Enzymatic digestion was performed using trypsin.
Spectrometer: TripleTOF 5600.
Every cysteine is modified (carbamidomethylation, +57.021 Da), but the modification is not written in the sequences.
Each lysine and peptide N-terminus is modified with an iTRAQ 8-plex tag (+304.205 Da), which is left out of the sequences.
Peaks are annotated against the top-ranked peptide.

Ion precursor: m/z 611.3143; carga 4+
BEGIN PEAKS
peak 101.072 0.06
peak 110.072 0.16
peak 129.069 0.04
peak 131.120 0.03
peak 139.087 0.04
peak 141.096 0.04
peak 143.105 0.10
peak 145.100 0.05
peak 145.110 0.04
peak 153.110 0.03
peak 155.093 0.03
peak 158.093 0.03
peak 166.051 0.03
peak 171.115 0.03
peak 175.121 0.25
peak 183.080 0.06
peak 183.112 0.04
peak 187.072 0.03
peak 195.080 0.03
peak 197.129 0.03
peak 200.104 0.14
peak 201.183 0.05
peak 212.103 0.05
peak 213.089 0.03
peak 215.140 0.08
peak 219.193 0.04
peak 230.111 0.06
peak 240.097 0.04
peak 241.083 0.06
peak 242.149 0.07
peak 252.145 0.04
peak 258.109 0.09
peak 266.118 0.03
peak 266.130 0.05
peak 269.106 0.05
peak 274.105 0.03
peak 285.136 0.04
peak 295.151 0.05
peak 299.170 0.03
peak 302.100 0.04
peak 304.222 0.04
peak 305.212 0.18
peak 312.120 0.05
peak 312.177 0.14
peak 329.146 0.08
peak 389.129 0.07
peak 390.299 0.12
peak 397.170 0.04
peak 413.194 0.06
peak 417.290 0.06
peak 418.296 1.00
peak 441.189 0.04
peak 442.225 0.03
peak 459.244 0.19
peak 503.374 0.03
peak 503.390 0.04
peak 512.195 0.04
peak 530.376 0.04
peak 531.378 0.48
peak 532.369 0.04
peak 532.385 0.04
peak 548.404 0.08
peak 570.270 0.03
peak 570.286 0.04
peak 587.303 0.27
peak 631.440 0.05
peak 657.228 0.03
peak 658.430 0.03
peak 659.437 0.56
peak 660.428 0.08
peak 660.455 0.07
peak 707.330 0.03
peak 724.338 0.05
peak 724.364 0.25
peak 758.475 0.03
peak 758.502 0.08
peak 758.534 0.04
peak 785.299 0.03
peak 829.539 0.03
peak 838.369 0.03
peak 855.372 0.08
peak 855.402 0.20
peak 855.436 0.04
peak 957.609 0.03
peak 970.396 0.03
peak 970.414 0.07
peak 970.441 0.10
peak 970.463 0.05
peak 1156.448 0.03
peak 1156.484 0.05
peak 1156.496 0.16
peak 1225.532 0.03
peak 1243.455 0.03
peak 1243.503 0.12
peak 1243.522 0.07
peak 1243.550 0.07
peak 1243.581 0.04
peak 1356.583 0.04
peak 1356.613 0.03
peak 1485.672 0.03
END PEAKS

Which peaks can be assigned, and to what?
175.121 [y(1) +R], 312.177 [y(2) +H], 459.244 [y(3) +F], 587.303 [y(4) +Q], 724.364 [y(5) +H], 855.402 [y(6) +M], 970.441 [y(7) +D], 1156.496 [y(9) +GE], 1243.522 [y(10) +S], 1356.613 [y(11) +L], 1485.672 [y(12) +E], 418.296 [b(1) +I], 531.378 [b(2) +L], 659.437 [b(3) +Q], 758.502 [b(4) +V], 829.539 [b(5) +A], 957.609 [b(6) +Q], 158.093 [y(1)-NH3], 295.151 [y(2)-NH3], 442.225 [y(3)-NH3], 570.286 [y(4)-NH3], 707.330 [y(5)-NH3], 838.369 [y(6)-NH3], 1225.532 [y(10)-H2O], 390.299 [a(1)], 503.390 [a(2)], 631.440 [a(3)], 187.072 [int(GE)], 200.104 [int(AQ)], 230.111 [int(QE-CO)], 240.097 [int(QE-H2O)], 242.149 [int(LQ)], 258.109 [int(QE)], 269.106 [int(MH)], 274.105 [int(SGE)], 285.136 [int(FH)], 299.170 [int(QVA)], 302.100 [int(GED)], 329.146 [int(AQE)], 389.129 [int(SGED)], 413.194 [int(HQF)], 512.195 [int(DMHQ)], 101.072 [Q immonium], 110.072 [H immonium], 305.212 [tag ion], 532.385 [b(2) M+1]

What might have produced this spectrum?
ILQVAQELSGEDMHQFHR
Match confidence: secure, 99%
Alternative assignments: -

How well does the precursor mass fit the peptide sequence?
Calculated m/z: 611.3180; error: -6.0 ppm.

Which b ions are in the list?
b1, b2, b3, b4, b5 and b6.